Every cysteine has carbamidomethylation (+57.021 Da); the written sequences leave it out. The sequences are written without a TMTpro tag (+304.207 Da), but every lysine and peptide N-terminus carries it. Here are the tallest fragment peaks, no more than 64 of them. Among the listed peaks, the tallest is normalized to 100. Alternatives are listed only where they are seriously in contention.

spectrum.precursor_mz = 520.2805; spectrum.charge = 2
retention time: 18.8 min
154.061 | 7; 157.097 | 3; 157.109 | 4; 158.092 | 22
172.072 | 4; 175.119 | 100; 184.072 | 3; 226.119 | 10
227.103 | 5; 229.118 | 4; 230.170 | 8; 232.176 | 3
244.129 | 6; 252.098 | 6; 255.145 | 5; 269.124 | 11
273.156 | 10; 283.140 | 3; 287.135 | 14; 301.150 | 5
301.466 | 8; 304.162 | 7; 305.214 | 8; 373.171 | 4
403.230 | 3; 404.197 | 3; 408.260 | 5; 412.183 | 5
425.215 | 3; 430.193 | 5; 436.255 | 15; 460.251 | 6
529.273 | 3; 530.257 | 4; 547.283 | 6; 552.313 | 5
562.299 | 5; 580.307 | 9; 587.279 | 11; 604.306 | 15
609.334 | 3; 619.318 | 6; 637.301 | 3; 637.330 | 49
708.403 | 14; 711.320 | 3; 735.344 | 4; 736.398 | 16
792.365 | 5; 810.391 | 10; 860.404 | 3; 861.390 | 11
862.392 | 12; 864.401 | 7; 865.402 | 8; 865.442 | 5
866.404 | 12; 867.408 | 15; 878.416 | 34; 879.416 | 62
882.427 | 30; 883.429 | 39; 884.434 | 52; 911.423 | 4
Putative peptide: MGSGVER
Posterior probability: 99%
Modified residues: only the fixed ones | Elemental formula: C36[13C]7H75N11[15N]2O14S | Calculated monoisotopic mass: 1038.5453 Da | Mass error: +1.1 ppm | Bonds covered: 6 of 6 | Protein match: Heterogeneous nuclear ribonucleoprotein M (Hnrnpm, Q9D0E1) | Protein positions: 510-516
Annotated peaks: y1 = 175.119, y2 = 304.162, y3 = 403.230, y4 = 460.251, y5 = 547.283, y6 = 604.306, b1 = 436.255, b3 = 580.307, b4 = 637.330, b5 = 736.398, b6 = 865.442, y1-H2O = 157.109, y1-NH3 = 158.092, y2-NH3 = 287.135, y5-H2O = 529.273, y5-NH3 = 530.257, y6-NH3 = 587.279, b3-H2O = 562.299, b4-H2O = 619.318, a1 = 408.260, a3 = 552.313, a4 = 609.334, a5 = 708.403, internal SGV-H2O = 226.119, internal SGV = 244.129, internal GSGV = 301.150, internal SGVE = 373.171, cleaved tag = 305.214

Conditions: Biological source: Mus musculus. The study looks for mechanisms of therapeutic escape in CRLF2-rearranged Ph-like acute lymphoblastic leukemia patient-derived xenografts treated in vivo with the JAK inhibitor ruxolitinib. Leukemia cells harvested at five treatment timepoints from two xenograft models were combined in one TMT16 phosphoproteomics pool. The pool was fractionated, and each run is one fraction. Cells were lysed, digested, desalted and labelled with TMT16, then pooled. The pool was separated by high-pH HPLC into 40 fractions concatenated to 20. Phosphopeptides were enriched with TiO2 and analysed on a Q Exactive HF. The proteins were cleaved with trypsin. How were the spectra acquired? On Q Exactive HF, using HCD.